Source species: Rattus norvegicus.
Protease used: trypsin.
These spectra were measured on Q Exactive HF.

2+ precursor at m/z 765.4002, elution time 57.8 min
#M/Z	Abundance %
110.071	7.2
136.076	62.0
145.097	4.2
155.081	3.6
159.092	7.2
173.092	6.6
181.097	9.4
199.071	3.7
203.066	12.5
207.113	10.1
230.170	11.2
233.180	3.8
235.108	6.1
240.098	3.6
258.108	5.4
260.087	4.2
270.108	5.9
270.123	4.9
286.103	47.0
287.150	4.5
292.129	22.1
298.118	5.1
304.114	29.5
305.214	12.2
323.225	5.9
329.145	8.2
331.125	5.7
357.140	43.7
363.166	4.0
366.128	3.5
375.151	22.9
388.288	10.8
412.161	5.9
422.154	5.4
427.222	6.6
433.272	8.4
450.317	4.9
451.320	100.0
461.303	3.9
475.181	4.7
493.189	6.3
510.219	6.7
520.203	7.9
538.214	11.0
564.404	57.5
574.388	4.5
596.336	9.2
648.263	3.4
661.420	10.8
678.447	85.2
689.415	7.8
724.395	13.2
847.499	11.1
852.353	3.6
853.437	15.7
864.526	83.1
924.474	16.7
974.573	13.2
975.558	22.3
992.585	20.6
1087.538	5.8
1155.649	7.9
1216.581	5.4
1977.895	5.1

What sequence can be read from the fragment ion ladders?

Neutral mass 1528.786 Da (precursor m/z 765.4002, 2+).

y series (read from the C-terminus; start 19.018, water plus a proton):
y1 451.320: +432.302 = K(+304.21)
y2 564.404: +113.084 = L/I
y3 678.447: +114.043 = N
y4 864.526: +186.079 = W
y5 992.585: +128.059 = Q
y6 1155.649: +163.064 = Y
Final y -> MH+: 374.14 = an open gap

b fragments, read from the N-terminus, starting with one proton (1.007):
b2 203.066: +202.059 = tentatively A + M, or D + S, order unknown
b3 304.114: +101.048 = T
b4 375.151: +71.037 = A
b5 538.214: +163.063 = Y
b7 852.353: +314.139 = tentatively Q + W, order unknown
The last b ion falls 659.43 short of MH+ minus water, which corresponds to an open gap

The steps fix [202.059 Da]TAYQWNLK[TMTpro], where a mass stands for residues that they leave open. L stands for leucine or isoleucine, which have the same mass.

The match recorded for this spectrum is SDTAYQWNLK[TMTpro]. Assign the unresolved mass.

SD weighs 202.059, for the gap of 202.059.
Peptide mass: 1528.785 Da (calculated).

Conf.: near certain
Fragment ions:
136.076 → Y immonium
145.097 → int(TA-CO)
155.081 → int(TA-H2O)
159.092 → W immonium
173.092 → int(TA)
203.066 → b2
207.113 → int(AY-CO)
235.108 → int(AY)
286.103 → b3-H2O
292.129 → int(YQ)
304.114 → b3
305.214 → tag ion
357.140 → b4-H2O
363.166 → int(AYQ)
375.151 → b4
451.320 → y1
510.219 → a5
520.203 → b5-H2O
538.214 → b5
564.404 → y2
648.263 → b6-H2O
661.420 → y3-NH3
678.447 → y3
847.499 → y4-NH3
852.353 → b7
864.526 → y4
975.558 → y5-NH3
992.585 → y5
1155.649 → y6